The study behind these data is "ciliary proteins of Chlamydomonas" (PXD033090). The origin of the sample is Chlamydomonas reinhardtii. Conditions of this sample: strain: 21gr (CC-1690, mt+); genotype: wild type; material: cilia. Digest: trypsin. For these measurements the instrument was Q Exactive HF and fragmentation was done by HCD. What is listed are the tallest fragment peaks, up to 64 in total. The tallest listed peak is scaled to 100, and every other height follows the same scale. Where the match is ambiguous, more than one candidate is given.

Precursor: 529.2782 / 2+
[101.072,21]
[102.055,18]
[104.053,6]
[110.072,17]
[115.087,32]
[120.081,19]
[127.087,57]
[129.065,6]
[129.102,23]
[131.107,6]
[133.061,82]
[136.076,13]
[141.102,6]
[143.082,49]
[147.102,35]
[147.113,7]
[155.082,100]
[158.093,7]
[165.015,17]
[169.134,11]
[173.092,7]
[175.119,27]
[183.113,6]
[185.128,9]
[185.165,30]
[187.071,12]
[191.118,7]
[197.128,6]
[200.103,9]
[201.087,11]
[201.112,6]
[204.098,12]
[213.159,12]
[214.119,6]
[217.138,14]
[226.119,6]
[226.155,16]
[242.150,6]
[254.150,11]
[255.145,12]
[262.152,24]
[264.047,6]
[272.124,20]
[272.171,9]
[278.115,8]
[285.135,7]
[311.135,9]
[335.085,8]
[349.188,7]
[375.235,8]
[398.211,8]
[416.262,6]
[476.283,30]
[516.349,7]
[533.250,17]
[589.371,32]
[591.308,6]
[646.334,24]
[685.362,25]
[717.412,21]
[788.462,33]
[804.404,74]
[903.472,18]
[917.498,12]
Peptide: GPVSAIC[+57.0215]TPR
ID confidence: confident, 99%
Modified residues: carbamidomethylation on C7
Molecular formula: C44H76N14O14S
Precursor mass error: +3.1 ppm
Explained intensity: 32%
Cleavages seen: 6 of 9
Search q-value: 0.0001
Protein match: Flagellar associated protein (CHLRE_06g280350v5, A0A2K3DPK4)
Residues: 89-98
Measured neutral mass: 1056.542 Da
Order not fixed by the main ion series: G1-P2, S4-A5, C7-T8
Fragment ions:
127.087  a2
155.082  b2
158.093  y1-NH3
175.119  y1
226.155  a3
254.150  b3
255.145  y2-NH3
272.171  y2
533.250  y4
646.334  y5
804.404  y7
903.472  y8